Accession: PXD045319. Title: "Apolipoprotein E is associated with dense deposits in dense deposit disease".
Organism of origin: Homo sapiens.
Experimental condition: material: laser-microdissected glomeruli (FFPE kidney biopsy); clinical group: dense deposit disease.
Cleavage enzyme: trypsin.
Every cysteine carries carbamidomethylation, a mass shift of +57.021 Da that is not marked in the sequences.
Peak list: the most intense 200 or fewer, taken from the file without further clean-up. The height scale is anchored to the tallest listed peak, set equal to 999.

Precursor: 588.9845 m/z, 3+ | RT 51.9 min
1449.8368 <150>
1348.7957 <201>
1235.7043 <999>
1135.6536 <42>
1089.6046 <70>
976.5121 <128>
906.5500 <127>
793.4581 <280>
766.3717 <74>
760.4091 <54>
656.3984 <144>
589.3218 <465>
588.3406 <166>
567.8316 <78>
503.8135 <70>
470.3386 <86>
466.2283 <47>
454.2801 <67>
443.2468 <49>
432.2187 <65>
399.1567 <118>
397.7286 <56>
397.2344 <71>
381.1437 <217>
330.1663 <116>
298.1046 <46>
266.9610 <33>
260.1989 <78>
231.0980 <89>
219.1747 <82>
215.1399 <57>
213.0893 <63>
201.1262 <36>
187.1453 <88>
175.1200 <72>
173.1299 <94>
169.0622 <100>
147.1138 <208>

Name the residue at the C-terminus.
K (lysine).

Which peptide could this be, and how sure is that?
EGETITEVIHGEPIIK (near certain)

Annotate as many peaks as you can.
147.11 y1 +K, 260.20 y2 +I, 187.15 y3(2+) +I, 470.34 y4 +P, 656.40 y6 +GE, 793.46 y7 +H, 397.23 y7(2+), 906.55 y8 +I, 567.83 y10(2+) +EV, 1235.70 y11 +T, 1348.80 y12 +I, 1449.84 y13 +T, 169.06 b2-H2O, 298.10 b3-H2O, 399.16 b4-H2O, 213.09 ET-H2O internal, 215.14 TI internal, 231.10 ET internal, 330.17 TEV internal

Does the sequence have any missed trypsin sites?
Count: 0.

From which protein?
Periostin (POSTN, Q15063), residues 716 to 731.

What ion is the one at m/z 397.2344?
That's y7(2+) at m/z 397.2344, in other words the last 7 residues (HGEPIIK), charge 2+.